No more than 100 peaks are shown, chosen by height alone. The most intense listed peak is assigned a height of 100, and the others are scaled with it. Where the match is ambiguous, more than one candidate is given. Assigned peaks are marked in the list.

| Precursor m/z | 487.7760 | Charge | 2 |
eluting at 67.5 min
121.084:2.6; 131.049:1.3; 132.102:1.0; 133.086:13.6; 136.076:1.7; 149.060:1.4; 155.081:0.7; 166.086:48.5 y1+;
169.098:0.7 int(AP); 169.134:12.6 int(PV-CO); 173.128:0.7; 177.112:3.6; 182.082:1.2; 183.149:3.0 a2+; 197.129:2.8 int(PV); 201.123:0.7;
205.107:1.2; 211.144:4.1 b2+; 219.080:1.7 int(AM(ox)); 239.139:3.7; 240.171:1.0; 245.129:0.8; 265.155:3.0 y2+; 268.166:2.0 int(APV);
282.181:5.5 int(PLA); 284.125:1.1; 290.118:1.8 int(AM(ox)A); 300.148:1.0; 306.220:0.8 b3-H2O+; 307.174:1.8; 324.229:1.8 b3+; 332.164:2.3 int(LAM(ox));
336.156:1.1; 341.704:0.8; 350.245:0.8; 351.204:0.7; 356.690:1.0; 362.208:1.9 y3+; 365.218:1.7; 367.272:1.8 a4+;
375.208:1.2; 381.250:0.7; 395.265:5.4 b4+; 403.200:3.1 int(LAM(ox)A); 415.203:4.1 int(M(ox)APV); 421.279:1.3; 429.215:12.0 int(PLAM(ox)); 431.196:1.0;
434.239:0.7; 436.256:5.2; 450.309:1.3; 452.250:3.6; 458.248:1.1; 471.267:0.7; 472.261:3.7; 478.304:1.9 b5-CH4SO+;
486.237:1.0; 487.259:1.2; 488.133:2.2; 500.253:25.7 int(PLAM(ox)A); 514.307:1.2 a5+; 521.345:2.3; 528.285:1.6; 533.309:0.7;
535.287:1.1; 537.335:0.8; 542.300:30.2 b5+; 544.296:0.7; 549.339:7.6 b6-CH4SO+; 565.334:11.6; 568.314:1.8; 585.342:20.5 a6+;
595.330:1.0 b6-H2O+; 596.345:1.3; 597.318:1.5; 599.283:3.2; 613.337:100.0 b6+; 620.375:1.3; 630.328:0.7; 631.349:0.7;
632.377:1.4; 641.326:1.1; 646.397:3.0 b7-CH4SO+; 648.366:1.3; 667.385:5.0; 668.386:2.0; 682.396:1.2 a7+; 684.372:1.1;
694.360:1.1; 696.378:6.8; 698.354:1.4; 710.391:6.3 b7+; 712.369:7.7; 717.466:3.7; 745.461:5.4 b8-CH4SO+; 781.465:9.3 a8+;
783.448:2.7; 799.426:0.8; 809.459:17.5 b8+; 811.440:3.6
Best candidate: IPLAM(ox)APVF (very strong, 99%)
Mods: oxidation on M5
Precursor error: +6.9 ppm
Bond coverage: 7 of 8
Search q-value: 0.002
Precursor neutral mass: 973.537 Da
Residues whose order the peaks leave open: I1-P2

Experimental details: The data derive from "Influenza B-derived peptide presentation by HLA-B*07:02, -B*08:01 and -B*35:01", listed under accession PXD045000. Sample origin: Homo sapiens. Conditions of this sample: strain: C1R.B*35:01; material: B-lymphoblastoid cells; genotype: transfected with HLA-B*35:01; treatment: uninfected; extract: HLA class I peptides immunopurified with W6/32 antibody; fraction: pool 7. Peptides analyzed as is, no protease digest. Analysis was carried out on Q Exactive.